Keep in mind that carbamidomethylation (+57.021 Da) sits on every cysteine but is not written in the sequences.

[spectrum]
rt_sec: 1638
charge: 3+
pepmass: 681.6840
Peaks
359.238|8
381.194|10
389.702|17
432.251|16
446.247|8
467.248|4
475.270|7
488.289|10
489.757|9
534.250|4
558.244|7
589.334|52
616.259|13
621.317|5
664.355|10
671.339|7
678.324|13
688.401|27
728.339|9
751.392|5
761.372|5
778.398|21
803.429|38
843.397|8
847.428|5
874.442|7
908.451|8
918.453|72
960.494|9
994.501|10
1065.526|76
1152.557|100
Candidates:
1. NIKHNGNISFDDVTEIAR 0.99
Modifications: none
Chemical formula: C87H139N27O30
Calculated mass: 2042.0181 Da
Explained intensity: 81%
Bond coverage: 11 of 17
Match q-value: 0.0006
Observed mass: 2042.030 Da
Residues the ladder does not order: N1-I2, K3-G6, I16-R18
Peak identities: {"y10": 1152.557, "y9": 1065.526, "y8": 918.453, "y5": 589.334, "y7": 803.429, "y6": 688.401, "b7": 778.398, "b7++": 389.702, "b12++": 678.324, "b7-NH3++": 381.194, "b6": 664.355, "y4": 488.289, "b9++": 489.757, "y16++": 908.451, "y3": 359.238, "b8++": 446.247, "b7-NH3": 761.372}

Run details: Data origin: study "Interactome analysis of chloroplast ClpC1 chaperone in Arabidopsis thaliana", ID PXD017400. The biological source of the sample is Arabidopsis thaliana. Conditions of this sample: material: rosette leaf, StrepTactin affinity eluate. Proteins were digested with trypsin. The instrument used was Q Exactive.